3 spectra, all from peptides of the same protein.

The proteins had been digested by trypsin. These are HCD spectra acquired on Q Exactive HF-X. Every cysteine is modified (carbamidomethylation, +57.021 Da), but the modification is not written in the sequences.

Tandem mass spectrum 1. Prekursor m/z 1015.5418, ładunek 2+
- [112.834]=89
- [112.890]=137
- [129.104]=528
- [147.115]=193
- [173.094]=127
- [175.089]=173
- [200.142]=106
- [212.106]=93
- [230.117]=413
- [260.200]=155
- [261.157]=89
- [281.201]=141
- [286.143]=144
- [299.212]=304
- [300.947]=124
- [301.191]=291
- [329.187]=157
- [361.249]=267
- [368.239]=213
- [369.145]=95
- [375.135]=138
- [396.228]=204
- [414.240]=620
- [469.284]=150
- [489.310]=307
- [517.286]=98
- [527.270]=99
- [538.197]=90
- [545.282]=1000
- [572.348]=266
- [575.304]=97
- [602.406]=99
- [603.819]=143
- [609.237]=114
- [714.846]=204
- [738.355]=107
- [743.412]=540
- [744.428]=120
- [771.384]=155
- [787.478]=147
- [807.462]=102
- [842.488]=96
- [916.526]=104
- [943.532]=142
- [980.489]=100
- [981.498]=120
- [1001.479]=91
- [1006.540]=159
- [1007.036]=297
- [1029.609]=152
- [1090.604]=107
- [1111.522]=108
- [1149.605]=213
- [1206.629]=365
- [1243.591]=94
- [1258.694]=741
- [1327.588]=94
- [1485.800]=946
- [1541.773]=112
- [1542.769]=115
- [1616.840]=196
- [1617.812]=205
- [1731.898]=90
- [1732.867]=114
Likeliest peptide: KAVDMPETELENAIQTLK
Probability correct: 0.99
Fragment ions: 147.115 (y1 +K), 260.200 (y2 +L), 361.249 (y3 +T), 489.310 (y4 +Q), 787.478 (y7 +NAI), 916.526 (y8 +E), 1029.609 (y9 +L), 1485.800 (y13), 1616.840 (y14 +M), 200.142 (b2 +KA), 299.212 (b3 +V), 414.240 (b4 +D), 545.282 (b5 +M), 771.384 (b7 +PE), 1001.479 (b9 +TE), 714.846 (b13++), 1541.773 (b14 +I), 129.104 (y1-H2O), 281.201 (b3-H2O), 396.228 (b4-H2O), 527.270 (b5-H2O), 517.286 (a5), 1006.540 (parent-H2O++), 1007.036 (parent-NH3++), 212.106 (internal QT-H2O), 230.117 (internal QT), 286.143 (internal AVD), 1542.769 (b14 13C)

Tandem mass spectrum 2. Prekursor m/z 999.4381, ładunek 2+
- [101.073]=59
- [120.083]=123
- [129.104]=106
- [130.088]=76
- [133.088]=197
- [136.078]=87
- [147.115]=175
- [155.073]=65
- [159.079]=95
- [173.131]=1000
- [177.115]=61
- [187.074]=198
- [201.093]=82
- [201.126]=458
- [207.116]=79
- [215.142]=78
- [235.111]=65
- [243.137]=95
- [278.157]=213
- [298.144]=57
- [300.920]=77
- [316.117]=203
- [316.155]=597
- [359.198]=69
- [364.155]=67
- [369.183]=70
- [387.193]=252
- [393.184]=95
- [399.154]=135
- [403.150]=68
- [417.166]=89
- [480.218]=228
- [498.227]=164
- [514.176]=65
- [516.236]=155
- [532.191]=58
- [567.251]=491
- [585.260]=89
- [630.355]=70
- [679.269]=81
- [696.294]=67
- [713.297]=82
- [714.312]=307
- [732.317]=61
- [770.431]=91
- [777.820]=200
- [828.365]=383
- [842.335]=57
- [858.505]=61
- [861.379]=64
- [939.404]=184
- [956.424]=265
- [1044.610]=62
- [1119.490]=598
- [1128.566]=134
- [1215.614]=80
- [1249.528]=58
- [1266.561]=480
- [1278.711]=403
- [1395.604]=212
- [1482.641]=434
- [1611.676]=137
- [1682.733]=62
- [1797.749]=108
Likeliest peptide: TVDAESEFYQNFSSDMK
Probability correct: 0.99
Fragment ions: 147.115 (y1 +K), 278.157 (y2 +M), 393.184 (y3 +D), 480.218 (y4 +S), 567.251 (y5 +S), 828.365 (y7 +NF), 956.424 (y8 +Q), 1119.490 (y9 +Y), 1266.561 (y10 +F), 1395.604 (y11 +E), 1482.641 (y12 +S), 1611.676 (y13 +E), 1682.733 (y14 +A), 1797.749 (y15 +D), 201.126 (b2 +TV), 316.155 (b3 +D), 387.193 (b4 +A), 516.236 (b5 +E), 732.317 (b7 +SE), 129.104 (y1-H2O), 130.088 (y1-NH3), 939.404 (y8-NH3), 1249.528 (y10-NH3), 298.144 (b3-H2O), 369.183 (b4-H2O), 498.227 (b5-H2O), 585.260 (b6-H2O), 861.379 (b8-H2O), 173.131 (a2), 359.198 (a4), 159.079 (internal DA-CO), 187.074 (internal DA), 207.116 (internal FS-CO), 235.111 (internal FS), 316.117 (internal DAE), 364.155 (internal SEF), 403.150 (internal DAES), 417.166 (internal AESE), 101.073 (imm(Q)), 120.083 (imm(F)), 136.078 (imm(Y))

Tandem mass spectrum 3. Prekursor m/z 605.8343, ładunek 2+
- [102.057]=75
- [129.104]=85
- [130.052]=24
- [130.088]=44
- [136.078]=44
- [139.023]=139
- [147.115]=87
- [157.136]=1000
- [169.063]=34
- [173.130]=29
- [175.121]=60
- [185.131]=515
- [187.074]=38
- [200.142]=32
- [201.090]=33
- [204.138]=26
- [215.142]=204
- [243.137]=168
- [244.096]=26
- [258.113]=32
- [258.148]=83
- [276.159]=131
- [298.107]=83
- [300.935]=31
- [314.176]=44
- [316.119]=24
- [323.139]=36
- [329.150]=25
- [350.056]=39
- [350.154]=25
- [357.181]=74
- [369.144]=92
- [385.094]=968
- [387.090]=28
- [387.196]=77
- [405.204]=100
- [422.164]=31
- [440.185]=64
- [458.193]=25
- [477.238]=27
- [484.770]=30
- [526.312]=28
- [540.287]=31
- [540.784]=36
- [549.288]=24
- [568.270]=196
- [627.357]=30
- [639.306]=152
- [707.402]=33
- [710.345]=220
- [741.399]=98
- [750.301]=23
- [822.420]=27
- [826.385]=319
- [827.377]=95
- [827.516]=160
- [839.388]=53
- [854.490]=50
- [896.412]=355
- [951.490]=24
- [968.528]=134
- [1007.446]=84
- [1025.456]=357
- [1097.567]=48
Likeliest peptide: IENINTHLEK
Probability correct: 0.99
Fragment ions: 147.115 (y1 +K), 276.159 (y2 +E), 526.312 (y4 +HL), 627.357 (y5 +T), 314.176 (y5++), 741.399 (y6 +N), 854.490 (y7 +I), 968.528 (y8 +N), 484.770 (y8++), 1097.567 (y9 +E), 549.288 (y9++), 243.137 (b2 +IE), 357.181 (b3 +N), 822.420 (b7), 129.104 (y1-H2O), 130.088 (y1-NH3), 258.148 (y2-H2O), 951.490 (y8-NH3), 540.287 (y9-H2O++), 540.784 (y9-NH3++), 215.142 (a2), 102.057 (imm(E))
Likely interfering peptide: ALEGEAAYEEK/2 at m/z 605.29, with 185.131 (b2), 405.204 (y3), 568.270 (y4), 639.306 (y5), 710.345 (y6), 839.388 (y7), 896.412 (y8), 1025.456 (y9)

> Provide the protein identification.
YkyA family protein (RAK27_01045, A0AAW9JNS2, Carnobacterium maltaromaticum).

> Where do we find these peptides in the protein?
IENINTHLEK (48-57), KAVDMPETELENAIQTLK (124-141), TVDAESEFYQNFSSDMK (157-173).

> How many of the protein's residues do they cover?
In residues: 45 of 224, or 20%.